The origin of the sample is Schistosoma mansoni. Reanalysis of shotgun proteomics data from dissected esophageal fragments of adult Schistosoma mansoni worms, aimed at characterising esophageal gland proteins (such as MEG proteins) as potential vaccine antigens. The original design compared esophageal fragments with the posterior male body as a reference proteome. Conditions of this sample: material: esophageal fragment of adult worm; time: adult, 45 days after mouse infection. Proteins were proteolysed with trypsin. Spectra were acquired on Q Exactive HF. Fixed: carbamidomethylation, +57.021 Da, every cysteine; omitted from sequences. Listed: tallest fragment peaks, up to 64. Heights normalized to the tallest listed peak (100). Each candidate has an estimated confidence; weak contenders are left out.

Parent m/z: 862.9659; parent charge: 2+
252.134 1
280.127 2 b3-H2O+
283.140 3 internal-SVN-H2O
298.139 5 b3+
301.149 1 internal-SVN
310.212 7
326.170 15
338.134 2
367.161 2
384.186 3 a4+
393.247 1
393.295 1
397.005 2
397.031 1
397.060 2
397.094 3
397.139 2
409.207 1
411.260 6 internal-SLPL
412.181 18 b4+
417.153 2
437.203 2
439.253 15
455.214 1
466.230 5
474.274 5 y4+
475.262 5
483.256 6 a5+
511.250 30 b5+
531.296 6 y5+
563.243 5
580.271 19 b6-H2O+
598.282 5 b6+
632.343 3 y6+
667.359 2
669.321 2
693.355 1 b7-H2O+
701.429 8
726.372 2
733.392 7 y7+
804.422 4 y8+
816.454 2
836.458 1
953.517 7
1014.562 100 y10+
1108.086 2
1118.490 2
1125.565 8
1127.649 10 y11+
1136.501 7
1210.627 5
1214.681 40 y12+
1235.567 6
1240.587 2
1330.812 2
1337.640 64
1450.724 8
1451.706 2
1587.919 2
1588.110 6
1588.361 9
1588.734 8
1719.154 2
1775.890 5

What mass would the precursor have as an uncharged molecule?
Subtract 1.00728 from the m/z and multiply the result by 2: 1723.917 Da.

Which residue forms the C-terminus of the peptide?
Lysine, K.

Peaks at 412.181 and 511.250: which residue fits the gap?
Gap of 99.069 observed, consistent with residue mass 99.068 for valine (V).

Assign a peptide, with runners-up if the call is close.
(pyro)-QSVNVSLPLATTGPVMK (99%)

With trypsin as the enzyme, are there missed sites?
No, none.